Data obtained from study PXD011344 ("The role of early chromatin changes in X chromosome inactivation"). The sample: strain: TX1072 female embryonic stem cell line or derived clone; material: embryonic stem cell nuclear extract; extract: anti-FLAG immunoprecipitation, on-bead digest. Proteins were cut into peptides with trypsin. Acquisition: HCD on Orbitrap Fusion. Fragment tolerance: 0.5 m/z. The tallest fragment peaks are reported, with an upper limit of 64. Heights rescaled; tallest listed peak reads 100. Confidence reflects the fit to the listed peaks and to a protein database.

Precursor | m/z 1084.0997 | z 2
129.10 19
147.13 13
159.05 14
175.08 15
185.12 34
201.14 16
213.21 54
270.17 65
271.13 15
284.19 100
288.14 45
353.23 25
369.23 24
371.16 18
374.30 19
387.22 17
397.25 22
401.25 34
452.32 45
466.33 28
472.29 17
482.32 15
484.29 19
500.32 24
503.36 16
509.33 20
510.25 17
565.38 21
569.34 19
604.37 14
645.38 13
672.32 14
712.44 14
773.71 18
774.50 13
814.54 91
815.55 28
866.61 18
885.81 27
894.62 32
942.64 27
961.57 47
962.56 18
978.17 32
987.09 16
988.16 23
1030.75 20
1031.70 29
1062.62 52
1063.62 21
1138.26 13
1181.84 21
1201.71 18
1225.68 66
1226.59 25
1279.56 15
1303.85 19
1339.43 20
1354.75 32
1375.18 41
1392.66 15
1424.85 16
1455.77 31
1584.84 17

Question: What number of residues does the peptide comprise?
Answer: Its length is 19 residues.

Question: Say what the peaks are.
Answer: [(284.19, "b(3)"), (814.54, "y(7)"), (1225.68, "y(10)"), (213.21, "b(2)"), (1062.62, "y(9)"), (961.57, "y(8)"), (185.12, "a(2)"), (978.17, "y(17)(2+)"), (1354.75, "y(11)"), (1455.77, "y(12)"), (815.55, "y(7) 13C"), (466.33, "b(5)-H2O"), (942.64, "y(16)(2+) or b(9)"), (1226.59, "y(10) 13C"), (369.23, "a(4)"), (397.25, "b(4)"), (1063.62, "y(9) 13C"), (565.38, "b(6)-H2O"), (374.30, "y(3)"), (129.10, "y(1)-H2O"), (484.29, "b(5)"), (962.56, "y(8) 13C"), (1584.84, "y(13)"), (503.36, "y(4)"), (604.37, "y(5)"), (712.44, "b(7)"), (147.13, "y(1)")]

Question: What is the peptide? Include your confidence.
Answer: VLALSVETEYTFPLTEKVK
Confidence in the match: confident, 99%
Other contenders: none close